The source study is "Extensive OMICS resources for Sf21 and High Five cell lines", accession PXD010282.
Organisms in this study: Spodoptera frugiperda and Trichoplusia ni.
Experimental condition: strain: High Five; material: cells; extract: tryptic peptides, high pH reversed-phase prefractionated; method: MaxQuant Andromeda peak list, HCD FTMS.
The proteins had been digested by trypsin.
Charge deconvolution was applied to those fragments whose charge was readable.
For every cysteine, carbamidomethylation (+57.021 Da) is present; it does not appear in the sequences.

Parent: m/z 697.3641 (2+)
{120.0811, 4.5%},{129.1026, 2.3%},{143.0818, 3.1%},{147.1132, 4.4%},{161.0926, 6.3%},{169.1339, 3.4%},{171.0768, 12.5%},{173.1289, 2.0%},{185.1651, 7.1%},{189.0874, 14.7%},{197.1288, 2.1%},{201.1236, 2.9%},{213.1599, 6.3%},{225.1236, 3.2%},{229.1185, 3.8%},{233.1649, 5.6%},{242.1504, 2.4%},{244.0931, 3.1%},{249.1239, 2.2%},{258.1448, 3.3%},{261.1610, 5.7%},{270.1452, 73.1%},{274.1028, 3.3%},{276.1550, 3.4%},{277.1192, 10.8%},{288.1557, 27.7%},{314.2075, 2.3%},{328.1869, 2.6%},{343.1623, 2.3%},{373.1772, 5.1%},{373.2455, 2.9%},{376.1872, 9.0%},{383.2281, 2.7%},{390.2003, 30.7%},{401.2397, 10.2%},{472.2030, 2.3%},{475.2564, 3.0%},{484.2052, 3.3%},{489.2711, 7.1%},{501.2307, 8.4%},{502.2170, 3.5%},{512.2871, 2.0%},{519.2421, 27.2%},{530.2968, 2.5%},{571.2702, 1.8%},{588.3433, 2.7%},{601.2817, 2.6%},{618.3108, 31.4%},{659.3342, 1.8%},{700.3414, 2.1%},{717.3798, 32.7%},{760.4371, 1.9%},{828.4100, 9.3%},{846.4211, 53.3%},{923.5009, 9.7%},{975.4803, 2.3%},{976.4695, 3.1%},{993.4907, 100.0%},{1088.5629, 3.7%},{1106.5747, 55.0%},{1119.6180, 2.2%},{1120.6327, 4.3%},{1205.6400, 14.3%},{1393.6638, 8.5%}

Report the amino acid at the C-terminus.
Lysine (K).

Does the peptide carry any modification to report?
No, none to report.

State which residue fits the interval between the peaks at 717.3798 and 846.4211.
Gap of 129.0413 observed, consistent with residue mass 129.0426 for glutamate (E).

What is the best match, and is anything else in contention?
- STVLFEVVENEK: 99%

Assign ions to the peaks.
147.1132 -> y1, 276.1550 -> y2, 390.2003 -> y3, 519.2421 -> y4, 618.3108 -> y5, 717.3798 -> y6, 846.4211 -> y7, 993.4907 -> y8, 1106.5747 -> y9, 1205.6400 -> y10, 189.0874 -> b2, 288.1557 -> b3, 401.2397 -> b4, 129.1026 -> y1-H2O, 258.1448 -> y2-H2O, 501.2307 -> y4-H2O, 502.2170 -> y4-NH3, 601.2817 -> y5-NH3, 828.4100 -> y7-H2O, 975.4803 -> y8-H2O, 976.4695 -> y8-NH3, 1088.5629 -> y9-H2O, 171.0768 -> b2-H2O, 270.1452 -> b3-H2O, 383.2281 -> b4-H2O, 530.2968 -> b5-H2O, 161.0926 -> a2, 373.2455 -> a4, 173.1289 -> TV-CO internal, 185.1651 -> VL-CO internal, 201.1236 -> TV internal, 213.1599 -> VL internal, 229.1185 -> EV internal, 233.1649 -> LF-CO internal, 244.0931 -> EN internal, 249.1239 -> FE-CO internal, 261.1610 -> LF internal, 277.1192 -> FE internal, 314.2075 -> TVL internal, 328.1869 -> EVV internal, 343.1623 -> VEN internal, 376.1872 -> FEV internal, 472.2030 -> VENE internal, 475.2564 -> FEVV internal, 489.2711 -> VLFE internal, 120.0811 -> F immonium

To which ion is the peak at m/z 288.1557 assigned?
m/z 288.1557 is labelled b3, which refers to the first 3 residues (STV), charge 1+.

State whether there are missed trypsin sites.
Zero.

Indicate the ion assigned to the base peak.
m/z 993.4907 is due to y8, that is, the last 8 residues (FEVVENEK), charge 1+.